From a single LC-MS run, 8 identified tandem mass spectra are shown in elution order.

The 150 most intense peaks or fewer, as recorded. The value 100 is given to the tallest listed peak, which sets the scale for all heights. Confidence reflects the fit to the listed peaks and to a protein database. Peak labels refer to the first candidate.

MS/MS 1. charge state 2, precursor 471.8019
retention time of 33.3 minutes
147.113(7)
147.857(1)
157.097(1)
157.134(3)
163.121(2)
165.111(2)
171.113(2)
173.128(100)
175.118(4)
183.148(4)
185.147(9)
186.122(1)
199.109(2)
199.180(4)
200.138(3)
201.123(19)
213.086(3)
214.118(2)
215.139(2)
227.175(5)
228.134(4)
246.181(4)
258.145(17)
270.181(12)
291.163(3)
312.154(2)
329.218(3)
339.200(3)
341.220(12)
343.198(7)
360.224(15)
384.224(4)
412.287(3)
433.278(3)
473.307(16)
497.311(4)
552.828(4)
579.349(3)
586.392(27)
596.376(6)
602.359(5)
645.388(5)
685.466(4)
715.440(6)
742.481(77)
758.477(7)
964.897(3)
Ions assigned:
  147.11 y1+
  246.18 y2+
  360.22 y3+
  586.39 y5+
  685.47 y6+
  742.48 y7+
  201.12 b2+
  258.15 b3+
  343.20 y3-NH3+
  339.20 b4-H2O+
  173.13 a2+
  157.10 internal GV
  171.11 internal LG
  186.12 internal NV-CO
  199.18 internal LL-CO
  200.14 internal LN-CO
  214.12 internal NV
  227.18 internal LL
  228.13 internal LN
  270.18 internal LGV
  341.22 internal LLN
Likeliest peptide: SLGVLLNVK (prob. 99%)
Elemental formula: C43H79N11O12; Calculated monoisotopic mass: 941.5910 Da; Peptide ends: one end was not made by the enzyme

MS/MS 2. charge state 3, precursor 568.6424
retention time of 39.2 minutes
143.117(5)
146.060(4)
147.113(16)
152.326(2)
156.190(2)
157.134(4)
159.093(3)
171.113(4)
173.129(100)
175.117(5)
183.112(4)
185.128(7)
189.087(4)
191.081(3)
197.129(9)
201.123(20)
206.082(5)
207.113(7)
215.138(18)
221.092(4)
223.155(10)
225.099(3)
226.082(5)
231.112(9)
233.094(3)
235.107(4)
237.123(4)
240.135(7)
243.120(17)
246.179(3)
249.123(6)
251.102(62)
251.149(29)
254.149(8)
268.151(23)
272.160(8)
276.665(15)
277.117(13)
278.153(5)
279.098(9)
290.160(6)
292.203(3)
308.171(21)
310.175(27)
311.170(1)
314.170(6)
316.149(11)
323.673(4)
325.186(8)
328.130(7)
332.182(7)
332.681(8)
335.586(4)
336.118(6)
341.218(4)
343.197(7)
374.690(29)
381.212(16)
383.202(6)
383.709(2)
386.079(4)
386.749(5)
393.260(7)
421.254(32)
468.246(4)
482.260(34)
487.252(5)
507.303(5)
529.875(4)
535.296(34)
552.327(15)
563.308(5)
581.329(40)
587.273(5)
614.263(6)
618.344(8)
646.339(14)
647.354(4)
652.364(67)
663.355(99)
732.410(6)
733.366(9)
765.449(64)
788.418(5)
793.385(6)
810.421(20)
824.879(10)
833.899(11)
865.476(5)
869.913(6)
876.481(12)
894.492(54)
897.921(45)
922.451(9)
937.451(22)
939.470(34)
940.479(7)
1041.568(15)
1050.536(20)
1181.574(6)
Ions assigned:
  147.11 y1+
  310.18 y2+
  381.21 y3+
  482.26 y4+
  581.33 y5+
  652.36 y6+
  765.45 y7+
  894.49 y8+
  1041.57 y9+
  251.15 b2+
  308.17 b3+
  421.25 b4+
  535.30 b5+
  268.15 b5++
  663.36 b6+
  332.18 b6++
  810.42 b7+
  939.47 b8+
  876.48 y8-H2O+
  290.16 b3-H2O+
  223.16 a2+
  393.26 a4+
  507.30 a5+
  143.12 internal LG-CO
  157.13 internal LA-CO
  171.11 internal LG
  173.13 internal VT-CO
  183.11 internal VT-H2O
  185.13 internal LA
  201.12 internal VT
  207.11 internal AY-CO
  235.11 internal AY
  249.12 internal FE-CO
  254.15 internal AVT-H2O
  272.16 internal AVT
  277.12 internal FE
  314.17 internal ELA
  343.20 internal AVTA
  940.48 b8+ isotope
Likeliest peptide: HLGLNQFELAVTAYK (prob. 99%)
Elemental formula: C79H122N20O22; Calculated monoisotopic mass: 1702.9043 Da; Peptide ends: one end was not made by the enzyme

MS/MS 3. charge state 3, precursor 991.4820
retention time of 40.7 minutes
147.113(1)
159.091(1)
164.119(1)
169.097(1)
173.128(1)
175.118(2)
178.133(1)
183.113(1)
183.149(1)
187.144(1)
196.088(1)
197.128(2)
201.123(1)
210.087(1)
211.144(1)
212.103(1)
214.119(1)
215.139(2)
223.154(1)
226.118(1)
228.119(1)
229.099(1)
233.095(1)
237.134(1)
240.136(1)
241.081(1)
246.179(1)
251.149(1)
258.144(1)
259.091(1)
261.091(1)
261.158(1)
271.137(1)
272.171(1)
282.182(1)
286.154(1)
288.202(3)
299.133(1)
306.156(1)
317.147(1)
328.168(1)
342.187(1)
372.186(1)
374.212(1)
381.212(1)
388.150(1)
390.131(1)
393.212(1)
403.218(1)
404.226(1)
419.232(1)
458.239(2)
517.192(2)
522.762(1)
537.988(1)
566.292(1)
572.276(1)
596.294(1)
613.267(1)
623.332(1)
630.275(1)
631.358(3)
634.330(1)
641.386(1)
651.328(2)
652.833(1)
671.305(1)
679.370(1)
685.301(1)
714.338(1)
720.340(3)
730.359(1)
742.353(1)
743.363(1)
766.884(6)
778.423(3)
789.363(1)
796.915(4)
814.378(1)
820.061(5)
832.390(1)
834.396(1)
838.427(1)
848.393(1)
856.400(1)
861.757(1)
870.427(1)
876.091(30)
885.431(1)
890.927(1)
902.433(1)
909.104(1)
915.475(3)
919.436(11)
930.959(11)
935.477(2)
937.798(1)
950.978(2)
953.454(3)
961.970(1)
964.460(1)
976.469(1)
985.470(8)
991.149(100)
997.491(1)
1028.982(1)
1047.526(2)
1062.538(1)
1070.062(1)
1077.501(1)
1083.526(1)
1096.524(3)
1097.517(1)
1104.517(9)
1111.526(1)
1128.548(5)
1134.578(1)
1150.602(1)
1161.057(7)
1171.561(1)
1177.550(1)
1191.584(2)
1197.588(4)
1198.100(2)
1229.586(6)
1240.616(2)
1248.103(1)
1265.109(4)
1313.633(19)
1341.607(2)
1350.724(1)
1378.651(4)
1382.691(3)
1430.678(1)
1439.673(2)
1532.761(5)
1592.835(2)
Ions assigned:
  175.12 y1+
  374.21 y3+
  778.42 y7+
  915.48 y8+
  458.24 y8++
  522.76 y9++
  1191.58 y10+
  596.29 y10++
  652.83 y11++
  1532.76 y13+
  766.88 y13++
  930.96 y16++
  1104.52 y19++
  1161.06 y20++
  1229.59 y21++
  1265.11 y22++
  1313.63 y23++
  876.09 y23+++
  953.45 y25+++
  215.14 b2+
  651.33 b6+
  1111.53 b10+
  1439.67 b13+
  720.34 b13++
  890.93 b16++
  964.46 b17++
  1028.98 b18++
  197.13 b2-H2O+
  328.17 b3-H2O+
  187.14 a2+
  623.33 a6+
  1083.53 a10+
  985.47 precursor-NH3+++
  991.15 precursor+++
  169.10 internal PA
  223.15 internal HL-CO
  229.10 internal MP
  233.10 internal TM
  251.15 internal HL
  258.14 internal SAV
  261.16 internal LF
  306.16 internal PAH
Likeliest peptide: ITMPAHLMTDGRDPMLFEHFSAVAQR picked at isotope +1 (prob. 99%)
Elemental formula: C130H203N37O37S3; Calculated monoisotopic mass: 2970.4303 Da

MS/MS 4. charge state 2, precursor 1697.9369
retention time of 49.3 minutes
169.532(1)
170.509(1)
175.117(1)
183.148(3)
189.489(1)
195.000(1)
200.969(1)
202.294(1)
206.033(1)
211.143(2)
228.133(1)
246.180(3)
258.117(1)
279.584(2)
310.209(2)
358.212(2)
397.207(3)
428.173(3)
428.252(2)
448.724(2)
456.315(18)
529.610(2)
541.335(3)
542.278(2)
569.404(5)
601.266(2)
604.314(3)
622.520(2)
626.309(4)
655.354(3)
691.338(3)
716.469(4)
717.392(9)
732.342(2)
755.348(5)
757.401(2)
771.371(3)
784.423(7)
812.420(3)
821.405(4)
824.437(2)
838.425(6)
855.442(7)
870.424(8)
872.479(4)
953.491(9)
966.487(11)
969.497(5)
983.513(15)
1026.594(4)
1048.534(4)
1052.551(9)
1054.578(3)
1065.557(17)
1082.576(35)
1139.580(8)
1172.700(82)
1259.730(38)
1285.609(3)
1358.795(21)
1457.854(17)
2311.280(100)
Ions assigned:
  246.18 y2+
  456.32 y4+
  569.40 y5+
  716.47 y6+
  1172.70 y10+
  1259.73 y11+
  1358.80 y12+
  1457.85 y13+
  2311.28 y21+
  428.25 b4+
  541.34 b5+
  784.42 b7+
  855.44 b8+
  983.51 b9+
  1082.58 b10+
  838.43 b8-NH3+
  966.49 b9-NH3+
  1065.56 b10-NH3+
  1054.58 a10+
  183.15 internal LP-CO
  211.14 internal LP
  228.13 internal LN
  310.21 internal PLV
  358.21 internal FLP
  428.17 internal PSQD
  604.31 internal PPYVF
  626.31 internal PSQDVV
  717.39 internal PPYVFL
Likeliest peptide: IVNTLNEAQVPSQDVVEVVVSPPYVFLPLVK picked at isotope +2 (prob. 90%)
Elemental formula: C158H254N36O46; Calculated monoisotopic mass: 3391.8643 Da

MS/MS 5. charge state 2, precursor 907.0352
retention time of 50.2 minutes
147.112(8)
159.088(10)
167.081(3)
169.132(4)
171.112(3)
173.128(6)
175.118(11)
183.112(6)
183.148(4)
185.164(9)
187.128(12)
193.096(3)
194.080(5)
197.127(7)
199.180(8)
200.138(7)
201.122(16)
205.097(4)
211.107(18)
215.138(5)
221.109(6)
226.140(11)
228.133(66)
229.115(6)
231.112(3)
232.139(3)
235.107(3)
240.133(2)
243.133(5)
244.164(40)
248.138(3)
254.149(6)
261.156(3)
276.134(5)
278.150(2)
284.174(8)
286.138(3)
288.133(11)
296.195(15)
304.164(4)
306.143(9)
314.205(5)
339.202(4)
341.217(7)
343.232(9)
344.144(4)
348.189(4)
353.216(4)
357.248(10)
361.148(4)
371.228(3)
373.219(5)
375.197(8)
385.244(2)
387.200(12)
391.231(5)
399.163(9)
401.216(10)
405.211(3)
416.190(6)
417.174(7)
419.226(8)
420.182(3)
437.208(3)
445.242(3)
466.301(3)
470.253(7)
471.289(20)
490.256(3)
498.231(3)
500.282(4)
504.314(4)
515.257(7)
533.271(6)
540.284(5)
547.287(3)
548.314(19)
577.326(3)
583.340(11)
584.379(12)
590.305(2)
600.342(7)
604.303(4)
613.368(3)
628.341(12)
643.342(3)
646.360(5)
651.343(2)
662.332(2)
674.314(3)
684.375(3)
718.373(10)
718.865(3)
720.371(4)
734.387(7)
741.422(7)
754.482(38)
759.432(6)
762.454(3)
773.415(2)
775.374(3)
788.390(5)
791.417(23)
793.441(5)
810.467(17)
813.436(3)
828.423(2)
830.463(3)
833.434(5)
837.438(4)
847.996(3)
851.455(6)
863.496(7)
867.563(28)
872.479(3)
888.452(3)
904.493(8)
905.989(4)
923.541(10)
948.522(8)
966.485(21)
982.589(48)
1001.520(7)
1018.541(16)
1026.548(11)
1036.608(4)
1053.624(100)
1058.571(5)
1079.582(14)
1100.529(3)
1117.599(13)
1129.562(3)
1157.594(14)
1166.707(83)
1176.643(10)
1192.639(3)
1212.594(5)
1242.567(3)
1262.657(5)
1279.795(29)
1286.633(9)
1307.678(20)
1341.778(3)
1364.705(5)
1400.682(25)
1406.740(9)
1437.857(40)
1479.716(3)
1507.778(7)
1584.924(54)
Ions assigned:
  147.11 y1+
  244.16 y2+
  357.25 y3+
  471.29 y4+
  584.38 y5+
  754.48 y7+
  867.56 y8+
  982.59 y9+
  1053.62 y10+
  1166.71 y11+
  1279.80 y12+
  1437.86 y14+
  1584.92 y15+
  228.13 b2+
  375.20 b3+
  533.27 b5+
  646.36 b6+
  759.43 b7+
  830.46 b8+
  1058.57 b10+
  1341.78 b13+
  1036.61 y10-NH3+
  848.00 y16-H2O++
  211.11 b2-NH3+
  515.26 b5-H2O+
  628.34 b6-H2O+
  741.42 b7-H2O+
  813.44 b8-NH3+
  200.14 a2+
  171.11 internal IG
  197.13 internal TL-H2O
  201.12 internal DI-CO
  205.10 internal FG
  215.14 internal TL
  229.12 internal DI
  248.14 internal QF-CO
  276.13 internal QF
  286.14 internal DIG
  288.13 internal FGT-H2O
  306.14 internal FGT
  341.22 internal LIN
  385.24 internal GTLL
  419.23 internal FGTL
Likeliest peptide: VQFGTLLADIGLINLPK picked at isotope +1 (prob. 99%)
Elemental formula: C85H142N20O23; Calculated monoisotopic mass: 1811.0557 Da

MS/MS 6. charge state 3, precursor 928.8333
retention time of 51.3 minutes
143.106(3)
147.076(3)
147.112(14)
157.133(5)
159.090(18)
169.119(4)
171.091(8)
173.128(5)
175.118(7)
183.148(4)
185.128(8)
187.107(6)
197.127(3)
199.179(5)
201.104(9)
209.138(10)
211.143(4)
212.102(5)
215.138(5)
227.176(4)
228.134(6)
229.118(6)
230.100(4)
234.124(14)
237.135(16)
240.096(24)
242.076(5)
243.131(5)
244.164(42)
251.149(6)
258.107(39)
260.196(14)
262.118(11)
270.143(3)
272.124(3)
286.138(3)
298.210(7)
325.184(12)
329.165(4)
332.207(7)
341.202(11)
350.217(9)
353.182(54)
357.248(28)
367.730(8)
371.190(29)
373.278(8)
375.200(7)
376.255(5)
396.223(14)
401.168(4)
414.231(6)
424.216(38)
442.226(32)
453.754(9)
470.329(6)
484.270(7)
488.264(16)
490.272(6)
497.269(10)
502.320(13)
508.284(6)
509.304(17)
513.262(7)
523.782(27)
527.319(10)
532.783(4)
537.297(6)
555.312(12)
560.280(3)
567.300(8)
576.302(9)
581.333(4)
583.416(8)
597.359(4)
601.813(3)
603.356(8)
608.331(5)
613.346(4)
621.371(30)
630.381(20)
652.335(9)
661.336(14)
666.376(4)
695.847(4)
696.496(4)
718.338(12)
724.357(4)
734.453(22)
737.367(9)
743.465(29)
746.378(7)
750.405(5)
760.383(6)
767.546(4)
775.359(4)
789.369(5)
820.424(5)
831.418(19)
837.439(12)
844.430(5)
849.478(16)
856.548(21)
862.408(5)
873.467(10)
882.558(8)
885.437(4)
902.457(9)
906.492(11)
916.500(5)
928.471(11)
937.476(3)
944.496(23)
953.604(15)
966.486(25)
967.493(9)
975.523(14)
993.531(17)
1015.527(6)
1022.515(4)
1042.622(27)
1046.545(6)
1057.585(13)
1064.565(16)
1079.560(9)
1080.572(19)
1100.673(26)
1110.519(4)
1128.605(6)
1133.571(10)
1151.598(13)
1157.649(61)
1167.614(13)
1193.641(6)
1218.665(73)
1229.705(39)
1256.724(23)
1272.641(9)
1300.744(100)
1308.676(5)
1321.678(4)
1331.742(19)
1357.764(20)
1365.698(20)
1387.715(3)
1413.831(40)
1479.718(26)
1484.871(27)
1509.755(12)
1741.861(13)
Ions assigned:
  147.11 y1+
  260.20 y2+
  373.28 y3+
  502.32 y4+
  630.38 y5+
  743.47 y6+
  856.55 y7+
  1042.62 y8+
  1157.65 y9+
  1256.72 y10+
  1357.76 y11+
  237.14 b2+
  350.22 b3+
  508.28 b5+
  621.37 b6+
  734.45 b7+
  367.73 b7++
  849.48 b8+
  906.49 b9+
  453.75 b9++
  993.53 b10+
  497.27 b10++
  1064.57 b11+
  532.78 b11++
  1151.60 b12+
  576.30 b12++
  1741.86 b18+
  613.35 y5-NH3+
  332.21 b3-H2O+
  490.27 b5-H2O+
  603.36 b6-H2O+
  975.52 b10-H2O+
  488.26 b10-H2O++
  1046.55 b11-H2O+
  523.78 b11-H2O++
  567.30 b12-H2O++
  1321.68 b14-H2O+
  661.34 b14-H2O++
  1509.76 b16-H2O+
  209.14 a2+
  286.14 internal IDG
  353.18 internal LQE-H2O
  371.19 internal LQE
  159.09 imm. W
Likeliest peptide: HVIGTIIDGSASSTSTVDWLLQELLK picked at isotope +1 (prob. 99%)
Elemental formula: C124H203N31O41; Calculated monoisotopic mass: 2782.4753 Da

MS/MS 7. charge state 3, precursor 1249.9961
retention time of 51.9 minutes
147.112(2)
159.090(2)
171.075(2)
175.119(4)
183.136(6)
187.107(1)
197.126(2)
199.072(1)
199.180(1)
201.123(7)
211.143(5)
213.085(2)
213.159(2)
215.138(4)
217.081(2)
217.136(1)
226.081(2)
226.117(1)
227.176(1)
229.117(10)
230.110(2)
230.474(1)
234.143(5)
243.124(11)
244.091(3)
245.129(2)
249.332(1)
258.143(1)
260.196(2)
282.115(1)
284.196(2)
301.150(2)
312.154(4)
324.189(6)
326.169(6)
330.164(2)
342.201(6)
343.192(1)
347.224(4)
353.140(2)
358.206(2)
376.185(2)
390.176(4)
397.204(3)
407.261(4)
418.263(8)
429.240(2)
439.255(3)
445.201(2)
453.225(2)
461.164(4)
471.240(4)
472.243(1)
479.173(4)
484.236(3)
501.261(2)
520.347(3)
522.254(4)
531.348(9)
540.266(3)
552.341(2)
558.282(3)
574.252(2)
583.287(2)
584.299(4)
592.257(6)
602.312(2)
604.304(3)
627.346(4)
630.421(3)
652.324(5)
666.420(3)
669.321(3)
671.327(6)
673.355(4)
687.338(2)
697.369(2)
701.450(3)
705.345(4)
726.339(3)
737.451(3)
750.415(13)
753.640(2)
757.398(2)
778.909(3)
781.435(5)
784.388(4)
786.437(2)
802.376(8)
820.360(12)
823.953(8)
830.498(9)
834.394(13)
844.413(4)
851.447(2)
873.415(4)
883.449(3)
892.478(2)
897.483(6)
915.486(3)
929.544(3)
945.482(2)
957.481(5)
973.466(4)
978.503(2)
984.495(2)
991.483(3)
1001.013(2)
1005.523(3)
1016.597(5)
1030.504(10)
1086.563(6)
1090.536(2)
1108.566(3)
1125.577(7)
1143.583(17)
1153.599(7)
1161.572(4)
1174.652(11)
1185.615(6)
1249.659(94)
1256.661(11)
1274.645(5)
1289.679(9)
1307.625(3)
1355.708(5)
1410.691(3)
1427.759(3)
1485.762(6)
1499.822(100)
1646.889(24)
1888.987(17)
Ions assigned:
  147.11 y1+
  234.14 y2+
  347.22 y3+
  418.26 y4+
  531.35 y5+
  630.42 y6+
  701.45 y7+
  830.50 y8+
  929.54 y9+
  1016.60 y10+
  1174.65 y12+
  1289.68 y13+
  1499.82 y15+
  750.42 y15++
  1646.89 y16+
  823.95 y16++
  1888.99 y18+
  229.12 b2+
  342.20 b3+
  471.24 b4+
  558.28 b5+
  705.35 b6+
  820.36 b7+
  1030.50 b9+
  1143.58 b10+
  1256.66 b11+
  1485.76 b13+
  1086.56 y21-H2O++
  324.19 b3-H2O+
  453.23 b4-H2O+
  540.27 b5-H2O+
  687.34 b6-H2O+
  1125.58 b10-H2O+
  201.12 a2+
  187.11 internal SV
  197.13 internal IT-H2O
  199.07 internal ES-H2O
  211.14 internal PL
  213.09 internal DP
  213.16 internal VI
  215.14 internal IT
  217.08 internal ES
  230.11 internal TQ
  245.13 internal FP
  284.20 internal AVL
  301.15 internal TQA
  312.15 internal IES-H2O
  326.17 internal DPL
  330.16 internal IES
  390.18 internal NQF
  397.20 internal PLDA
  439.26 internal DPLI
  479.17 internal ESFD
  484.24 internal PLDAS
  472.24 b4+ isotope
Likeliest peptide: EVIESFDPLIITQASTINQFPLDASSVEAVLAISK picked at isotope +2 (prob. 95%)
Elemental formula: C169H273N39O56; Calculated monoisotopic mass: 3744.9713 Da

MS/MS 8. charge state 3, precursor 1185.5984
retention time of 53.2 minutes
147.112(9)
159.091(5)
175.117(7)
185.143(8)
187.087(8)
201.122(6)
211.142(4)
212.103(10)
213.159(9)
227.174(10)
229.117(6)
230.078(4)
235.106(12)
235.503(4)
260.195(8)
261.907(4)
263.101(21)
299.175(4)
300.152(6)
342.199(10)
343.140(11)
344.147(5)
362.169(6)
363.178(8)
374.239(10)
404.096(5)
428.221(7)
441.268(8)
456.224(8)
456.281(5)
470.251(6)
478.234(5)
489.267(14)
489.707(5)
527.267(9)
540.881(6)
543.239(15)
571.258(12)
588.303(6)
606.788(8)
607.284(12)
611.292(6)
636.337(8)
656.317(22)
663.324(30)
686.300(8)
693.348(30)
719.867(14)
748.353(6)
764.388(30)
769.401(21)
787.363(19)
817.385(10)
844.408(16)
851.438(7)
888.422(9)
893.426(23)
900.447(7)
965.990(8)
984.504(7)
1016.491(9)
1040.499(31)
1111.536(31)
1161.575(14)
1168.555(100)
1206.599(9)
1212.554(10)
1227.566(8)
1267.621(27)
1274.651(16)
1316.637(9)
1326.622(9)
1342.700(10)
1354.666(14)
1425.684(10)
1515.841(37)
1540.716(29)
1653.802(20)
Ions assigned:
  147.11 y1+
  260.20 y2+
  374.24 y3+
  489.27 y4+
  636.34 y5+
  693.35 y6+
  764.39 y7+
  893.43 y8+
  1040.50 y9+
  1111.54 y10+
  1168.56 y11+
  1267.62 y12+
  1354.67 y13+
  1425.68 y14+
  1540.72 y15+
  1653.80 y16+
  263.10 b2+
  362.17 b3+
  817.39 b7+
  888.42 b8+
  1016.49 b10+
  686.30 b6-H2O+
  1227.57 b12-H2O+
  235.11 a2+
  201.12 internal ID-CO
  212.10 internal PN
  213.16 internal LV
  227.17 internal IL
  229.12 internal ID
  300.15 internal IDA
  343.14 internal PNM
  441.27 internal LVID
  456.22 internal PNMI
  344.15 internal PNM isotope
Likeliest peptide: DFVPNMIAGATQADAAILVIDASVGAFEAGFDNLK picked at isotope +3 (prob. 99%)
Elemental formula: C159H247N39O51S; Calculated monoisotopic mass: 3550.7654 Da

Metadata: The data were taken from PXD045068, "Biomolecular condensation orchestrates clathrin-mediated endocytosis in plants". Origin (species): Arabidopsis thaliana. The study asks how the disordered TPLATE complex subunits AtEH1 and AtEH2 drive biomolecular condensation during clathrin-mediated endocytosis in plants. Proximity labelling with AtEH1 fused to TurboID in Arabidopsis cell suspension cultures identified proximal proteins, compared against a large set of TurboID experiments with unrelated baits. Recorded for this sample: strain: PSB-D; material: cell suspension culture. enzyme=trypsin. Instrument: Q Exactive.